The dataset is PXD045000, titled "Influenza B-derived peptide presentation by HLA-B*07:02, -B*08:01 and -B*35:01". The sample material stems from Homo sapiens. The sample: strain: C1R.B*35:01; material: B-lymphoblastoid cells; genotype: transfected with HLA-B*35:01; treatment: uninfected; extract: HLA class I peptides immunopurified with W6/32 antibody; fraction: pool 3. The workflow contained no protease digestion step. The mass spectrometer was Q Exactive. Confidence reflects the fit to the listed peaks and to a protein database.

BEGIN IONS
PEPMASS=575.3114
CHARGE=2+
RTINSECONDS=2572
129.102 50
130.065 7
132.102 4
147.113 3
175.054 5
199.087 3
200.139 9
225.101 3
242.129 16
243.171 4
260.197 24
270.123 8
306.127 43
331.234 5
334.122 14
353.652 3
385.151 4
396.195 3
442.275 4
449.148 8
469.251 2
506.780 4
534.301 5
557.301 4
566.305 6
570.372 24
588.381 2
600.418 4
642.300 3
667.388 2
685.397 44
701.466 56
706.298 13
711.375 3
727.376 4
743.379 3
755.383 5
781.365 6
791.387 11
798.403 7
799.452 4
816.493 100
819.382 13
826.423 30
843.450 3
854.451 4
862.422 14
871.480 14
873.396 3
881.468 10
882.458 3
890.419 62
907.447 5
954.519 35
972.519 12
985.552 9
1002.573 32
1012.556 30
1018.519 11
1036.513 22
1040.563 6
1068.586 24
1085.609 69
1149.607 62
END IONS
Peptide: M[+15.9949]WDTRIAKL (confidence 99%)
Modifications: oxidation on M1; Elemental formula: C51H84N14O14S; Intensity explained: 60%; Neutral mass: 1148.608 Da
Fragment annotation: [(132.102, "y1+"), (200.139, "int(AK)"), (243.171, "y2-NH3+"), (260.197, "y2+"), (270.123, "b2-CH4SO+"), (306.127, "a2+"), (331.234, "y3+"), (334.122, "b2+"), (353.652, "b5++"), (385.151, "b3-CH4SO+"), (442.275, "int(TRIA)"), (449.148, "b3+"), (566.305, "precursor-H2O++"), (600.418, "y5+"), (642.300, "b5-CH4SO+"), (701.466, "y6+"), (706.298, "b5+"), (755.383, "b6-CH4SO+"), (791.387, "a6+"), (816.493, "y7+"), (819.382, "b6+"), (826.423, "b7-CH4SO+"), (862.422, "a7+"), (873.396, "b7-NH3+"), (890.419, "b7+"), (954.519, "b8-CH4SO+"), (985.552, "y8-NH3+"), (1002.573, "y8+"), (1018.519, "b8+"), (1149.607, "precursor+")]